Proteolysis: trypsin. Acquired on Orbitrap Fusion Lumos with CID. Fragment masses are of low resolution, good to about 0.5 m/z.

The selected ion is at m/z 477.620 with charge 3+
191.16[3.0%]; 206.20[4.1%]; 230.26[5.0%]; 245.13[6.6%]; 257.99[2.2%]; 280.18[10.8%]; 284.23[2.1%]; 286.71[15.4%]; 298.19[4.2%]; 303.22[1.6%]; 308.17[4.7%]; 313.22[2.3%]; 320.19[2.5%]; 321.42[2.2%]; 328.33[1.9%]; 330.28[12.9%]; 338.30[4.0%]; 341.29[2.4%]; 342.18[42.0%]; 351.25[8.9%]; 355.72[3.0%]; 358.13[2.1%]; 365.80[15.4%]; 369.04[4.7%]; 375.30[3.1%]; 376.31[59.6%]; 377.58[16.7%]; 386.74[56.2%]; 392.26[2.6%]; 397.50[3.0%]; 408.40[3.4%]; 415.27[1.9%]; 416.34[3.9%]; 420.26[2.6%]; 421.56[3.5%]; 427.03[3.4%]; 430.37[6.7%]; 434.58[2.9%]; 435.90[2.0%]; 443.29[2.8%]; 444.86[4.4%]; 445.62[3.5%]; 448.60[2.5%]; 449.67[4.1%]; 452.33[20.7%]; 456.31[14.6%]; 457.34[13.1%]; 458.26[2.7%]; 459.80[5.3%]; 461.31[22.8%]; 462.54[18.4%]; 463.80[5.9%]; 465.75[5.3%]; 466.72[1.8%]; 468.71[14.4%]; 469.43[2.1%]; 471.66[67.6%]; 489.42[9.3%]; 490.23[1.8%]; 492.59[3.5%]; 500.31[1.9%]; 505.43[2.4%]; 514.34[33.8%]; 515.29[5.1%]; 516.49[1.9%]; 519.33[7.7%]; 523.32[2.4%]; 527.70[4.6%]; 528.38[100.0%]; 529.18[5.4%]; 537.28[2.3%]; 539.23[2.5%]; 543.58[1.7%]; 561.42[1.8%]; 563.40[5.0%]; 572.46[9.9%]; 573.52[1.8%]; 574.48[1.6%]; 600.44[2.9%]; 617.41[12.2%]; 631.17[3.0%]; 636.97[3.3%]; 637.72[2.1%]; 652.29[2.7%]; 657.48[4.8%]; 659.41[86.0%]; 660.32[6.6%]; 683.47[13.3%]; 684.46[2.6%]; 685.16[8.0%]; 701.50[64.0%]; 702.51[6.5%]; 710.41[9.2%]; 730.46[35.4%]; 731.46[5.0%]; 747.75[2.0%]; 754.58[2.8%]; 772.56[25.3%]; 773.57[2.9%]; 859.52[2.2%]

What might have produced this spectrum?
* [TMT6plex]-GAVAMAET[Dehydrated]LK[TMT6plex] (90%)

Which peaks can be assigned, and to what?
ion	m/z
y1 +K[TMT6plex]	376.31
y2 +L	489.42
y3 +T[Dehydrated]	572.46
y3++	286.71
y4 +E	701.50
y4++	351.25
y5 +A	772.56
y5++	386.74
y6++ +M	452.33
b5	659.41
b6 +A	730.46
b6++	365.80
b7 +E	859.52
y4-H2O	683.47
a2 or b5++	330.28
b4 or b9++	528.38
y2 isotope	490.23
y3 isotope	573.52
b5 isotope	660.32
y4 isotope	702.51
b6 isotope	731.46
y5 isotope	773.57

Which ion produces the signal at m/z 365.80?
m/z 365.80 is due to b6++, that is, the first 6 residues (GAVAMA), charge 2+.

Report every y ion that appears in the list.
y1, y2, y3, y4, y5 and y6.

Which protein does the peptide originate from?
Ran GTPase-activating protein 1 (RANGAP1, P46060), residues 252 to 261.

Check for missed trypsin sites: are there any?
There are none.